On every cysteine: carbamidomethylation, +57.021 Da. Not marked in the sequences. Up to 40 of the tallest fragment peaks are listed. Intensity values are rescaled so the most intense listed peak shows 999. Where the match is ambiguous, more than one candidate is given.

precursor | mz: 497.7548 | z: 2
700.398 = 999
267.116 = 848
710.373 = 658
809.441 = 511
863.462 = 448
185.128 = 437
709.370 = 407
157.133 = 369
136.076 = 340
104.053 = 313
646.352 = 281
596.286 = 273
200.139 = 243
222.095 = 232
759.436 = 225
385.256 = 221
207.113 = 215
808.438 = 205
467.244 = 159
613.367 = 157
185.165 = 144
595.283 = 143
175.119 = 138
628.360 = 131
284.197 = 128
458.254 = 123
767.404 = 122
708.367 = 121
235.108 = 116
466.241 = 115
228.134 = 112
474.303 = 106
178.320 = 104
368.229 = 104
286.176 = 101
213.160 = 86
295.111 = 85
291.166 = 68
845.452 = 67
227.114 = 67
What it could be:
  MYSDLPIR: about even, 50%
  MYSDLPLR: about even, 50%
I/L variants: identical fragment masses.
Neutral mass: 993.495 Da
Ion assignments (first sequence):
ion	m/z
y1	175.119
y3	385.256
y5	613.367
y6	700.398
y7	863.462
b2	295.111
y3-17	368.229
y7-18	845.452
a2	267.116
M immonium	104.053
Y immonium	136.076

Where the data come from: Immunoprecipitation with anti-THP+EHP antibody; urea denaturation, TCEP reduction, chloroacetamide alkylation, PNGase F deglycosylation, trypsin/LysC or chymotrypsin digestion, C18 cleanup; Orbitrap Fusion Lumos (CID or EThcD) or Exploris 480 with FAIMS. The sample: organism: Homo sapiens; method: Orbitrap Fusion Lumos, trypsin digest, EThcD. The protein sample was treated with trypsin for digestion. Fragmented using HCD.